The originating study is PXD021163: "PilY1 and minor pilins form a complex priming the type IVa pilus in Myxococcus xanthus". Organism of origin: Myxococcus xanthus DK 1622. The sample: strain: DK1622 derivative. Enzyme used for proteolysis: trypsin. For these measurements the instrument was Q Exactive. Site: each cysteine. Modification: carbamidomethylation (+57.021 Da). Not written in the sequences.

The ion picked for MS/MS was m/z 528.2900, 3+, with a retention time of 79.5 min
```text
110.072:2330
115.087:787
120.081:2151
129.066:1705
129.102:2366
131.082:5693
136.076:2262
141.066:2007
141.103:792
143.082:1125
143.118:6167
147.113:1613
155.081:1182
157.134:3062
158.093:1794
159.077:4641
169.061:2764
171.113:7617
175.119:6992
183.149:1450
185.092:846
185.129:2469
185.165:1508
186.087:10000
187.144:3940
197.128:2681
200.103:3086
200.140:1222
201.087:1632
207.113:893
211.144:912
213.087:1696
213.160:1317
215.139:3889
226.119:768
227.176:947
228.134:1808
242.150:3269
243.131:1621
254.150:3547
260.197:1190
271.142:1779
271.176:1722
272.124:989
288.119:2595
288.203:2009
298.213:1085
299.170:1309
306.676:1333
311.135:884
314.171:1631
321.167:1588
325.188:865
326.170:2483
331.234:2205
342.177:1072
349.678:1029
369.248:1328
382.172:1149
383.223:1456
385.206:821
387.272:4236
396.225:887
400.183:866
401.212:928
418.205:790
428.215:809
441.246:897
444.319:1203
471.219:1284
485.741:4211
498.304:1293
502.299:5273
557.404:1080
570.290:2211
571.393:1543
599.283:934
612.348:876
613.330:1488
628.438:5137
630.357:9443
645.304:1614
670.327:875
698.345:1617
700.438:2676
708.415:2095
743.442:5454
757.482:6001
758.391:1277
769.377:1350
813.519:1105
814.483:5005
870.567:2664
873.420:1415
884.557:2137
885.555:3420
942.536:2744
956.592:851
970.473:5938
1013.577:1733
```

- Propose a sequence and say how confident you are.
  VAGAAAEAGAALQDVLR, probability 99%

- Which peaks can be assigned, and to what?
  * 143.118 = a2+
* 158.093 = y1-NH3+
* 171.113 = b2+
* 175.119 = y1+
* 200.103 = AGA internal
* 200.140 = a3+
* 228.134 = b3+
* 271.142 = AGAA internal
* 271.176 = y2-NH3+
* 272.124 = AAE internal
* 288.203 = y2+
* 299.170 = b4+
* 306.676 = y5-H2O++
* 387.272 = y3+
* 428.215 = ALQD internal
* 441.246 = b6+
* 502.299 = y4+
* 570.290 = b7+
* 612.348 = y5-H2O+
* 613.330 = y5-NH3+
* 630.357 = y5+
* 698.345 = b9+
* 743.442 = y6+
* 769.377 = b10+
* 814.483 = y7+
* 942.536 = y9+
* 1013.577 = y10+

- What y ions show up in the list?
  y1, y2, y3, y4, y5, y6, y7, y9 and y10.

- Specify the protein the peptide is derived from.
  Dihydroxyacetone kinase family protein (MXAN_0618, Q1DEN7), residues 162 to 178.